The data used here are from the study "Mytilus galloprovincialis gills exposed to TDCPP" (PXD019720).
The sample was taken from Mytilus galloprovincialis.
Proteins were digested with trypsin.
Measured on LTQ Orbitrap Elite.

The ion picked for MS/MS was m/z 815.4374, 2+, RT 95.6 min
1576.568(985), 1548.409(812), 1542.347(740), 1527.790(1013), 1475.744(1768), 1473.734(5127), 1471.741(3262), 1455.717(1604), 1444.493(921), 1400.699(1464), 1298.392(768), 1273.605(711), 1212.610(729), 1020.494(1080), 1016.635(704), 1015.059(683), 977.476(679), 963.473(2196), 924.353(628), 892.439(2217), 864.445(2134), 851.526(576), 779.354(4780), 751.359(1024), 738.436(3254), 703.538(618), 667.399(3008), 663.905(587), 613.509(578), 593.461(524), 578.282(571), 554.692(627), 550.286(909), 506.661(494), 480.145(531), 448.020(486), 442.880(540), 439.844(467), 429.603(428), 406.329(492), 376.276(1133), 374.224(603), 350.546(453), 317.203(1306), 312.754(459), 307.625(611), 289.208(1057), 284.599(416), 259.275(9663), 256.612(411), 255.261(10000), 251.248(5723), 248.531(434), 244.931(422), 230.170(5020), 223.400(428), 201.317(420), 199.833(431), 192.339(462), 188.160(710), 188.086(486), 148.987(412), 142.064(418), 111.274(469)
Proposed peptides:
1. (+229.16)-STC(+57.02)SNIAGSFK(+229.16) [almost certain]
Molecular formula: C64[13C]8H118N16[15N]2O22S; Precursor error: +0.3 ppm; Matched intensity: 33%; Backbone bonds with an ion: 7 of 10; Order taken from the database: T2-C3, S4-N5, S9-F10
Ion assignments: 230.170 (cleaved tag), 779.354 (b(5)), 738.436 (y(5)), 667.399 (y(4)), 892.439 (b(6)), 963.473 (b(7)), 864.445 (a(6)), 317.203 (b(1)), 376.276 (y(1)), 1020.494 (b(8)), 289.208 (a(1)), 751.359 (a(5)), 550.286 (a(3)), 851.526 (y(6)), 578.282 (b(3))